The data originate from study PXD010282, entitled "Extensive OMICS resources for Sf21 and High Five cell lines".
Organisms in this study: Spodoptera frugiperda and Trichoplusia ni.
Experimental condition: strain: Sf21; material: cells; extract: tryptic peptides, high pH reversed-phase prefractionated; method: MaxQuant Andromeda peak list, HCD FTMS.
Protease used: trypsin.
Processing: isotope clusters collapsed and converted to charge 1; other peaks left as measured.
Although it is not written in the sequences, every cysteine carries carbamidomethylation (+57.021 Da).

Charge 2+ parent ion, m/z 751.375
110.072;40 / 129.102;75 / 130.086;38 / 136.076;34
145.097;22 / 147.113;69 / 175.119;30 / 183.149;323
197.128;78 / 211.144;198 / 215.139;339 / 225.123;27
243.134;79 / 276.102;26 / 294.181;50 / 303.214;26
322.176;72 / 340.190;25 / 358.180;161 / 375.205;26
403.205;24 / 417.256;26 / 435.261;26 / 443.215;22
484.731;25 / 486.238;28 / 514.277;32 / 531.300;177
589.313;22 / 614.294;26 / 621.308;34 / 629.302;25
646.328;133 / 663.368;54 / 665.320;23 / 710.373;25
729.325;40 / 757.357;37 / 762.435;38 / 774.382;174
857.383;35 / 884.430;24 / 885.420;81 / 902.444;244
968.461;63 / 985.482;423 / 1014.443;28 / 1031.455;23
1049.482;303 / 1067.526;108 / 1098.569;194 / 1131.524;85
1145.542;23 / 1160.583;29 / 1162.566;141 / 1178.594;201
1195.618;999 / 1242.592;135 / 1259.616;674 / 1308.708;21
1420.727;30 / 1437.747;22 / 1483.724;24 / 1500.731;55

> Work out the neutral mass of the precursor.
In daltons, 1500.735, from (m/z − 1.00728) × 2.

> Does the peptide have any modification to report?
Yes. Modification list: oxidation on M5.

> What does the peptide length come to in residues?
Residue count: 12.

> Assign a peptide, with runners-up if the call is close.
ELPLM[Oxidation]QQDNNRK (prob. 99%)

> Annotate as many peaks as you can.
ion	m/z
y1+	147.113
y2+	303.214
y3+	417.256
y4+	531.300
y5+	646.328
y6+	774.382
y7+	902.444
y8+	1049.482
y9+	1162.566
y10+	1259.616
b2+	243.134
b3+	340.190
y1-H2O+	129.102
y1-NH3+	130.086
y4-NH3+	514.277
y5-NH3+	629.302
y6-NH3+	757.357
y7-H2O+	884.430
y7-NH3+	885.420
y7-NH3++	443.215
y8-CH4SO+	985.482
y9-CH4SO+	1098.569
y9-NH3+	1145.542
y10-CH4SO+	1195.618
y10-NH3+	1242.592
y10-H2O++	621.308
y11-CH4SO+	1308.708
b2-H2O+	225.123
b3-H2O+	322.176
b4-H2O+	435.261
a2+	215.139
int. LP-CO	183.149
int. LP	211.144
int. M[Oxidation]Q	276.102
int. PLM[Oxidation]	358.180
int. PLM[Oxidation]Q	486.238
int. PLM[Oxidation]QQ	614.294
int. PLM[Oxidation]QQD	729.325

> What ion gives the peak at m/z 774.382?
m/z 774.382 corresponds to y6+, i.e. the last 6 residues (QDNNRK), charge 1+.

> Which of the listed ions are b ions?
b2 and b3.